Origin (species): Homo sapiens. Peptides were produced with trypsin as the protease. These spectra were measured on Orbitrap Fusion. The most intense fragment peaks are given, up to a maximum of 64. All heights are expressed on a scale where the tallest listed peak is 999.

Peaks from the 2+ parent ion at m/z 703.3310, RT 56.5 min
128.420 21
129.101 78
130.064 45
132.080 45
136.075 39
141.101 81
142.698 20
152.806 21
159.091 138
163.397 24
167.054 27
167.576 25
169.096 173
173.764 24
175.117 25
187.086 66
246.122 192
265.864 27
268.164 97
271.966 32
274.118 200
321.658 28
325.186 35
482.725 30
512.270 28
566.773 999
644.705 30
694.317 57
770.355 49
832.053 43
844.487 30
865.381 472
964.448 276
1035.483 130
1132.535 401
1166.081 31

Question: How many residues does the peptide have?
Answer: The peptide has 13 residues.

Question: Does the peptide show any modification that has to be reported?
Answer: Yes, the peptide is modified: carboxymethylation on C8.

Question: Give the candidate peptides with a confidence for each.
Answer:
#1 SWPAVGNC[+58.0055]SSALR [99%]

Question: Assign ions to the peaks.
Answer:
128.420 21 none
129.101 78 none
130.064 45 none
132.080 45 none
136.075 39 none
141.101 81 internal PA-CO
142.698 20 none
152.806 21 none
159.091 138 imm(W)
163.397 24 none
167.054 27 none
167.576 25 none
169.096 173 internal PA
173.764 24 none
175.117 25 y1
187.086 66 none
246.122 192 a2
265.864 27 none
268.164 97 internal PAV
271.966 32 none
274.118 200 b2
321.658 28 none
325.186 35 internal PAVG
482.725 30 y9++
512.270 28 none
566.773 999 y11++
644.705 30 none
694.317 57 y6
770.355 49 none
832.053 43 none
844.487 30 none
865.381 472 y8
964.448 276 y9
1035.483 130 y10
1132.535 401 y11
1166.081 31 none

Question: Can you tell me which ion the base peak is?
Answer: At m/z 566.773 the ion is y11++, which denotes the last 11 residues (PAVGNCSSALR), charge 2+.

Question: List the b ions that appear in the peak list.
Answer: b2.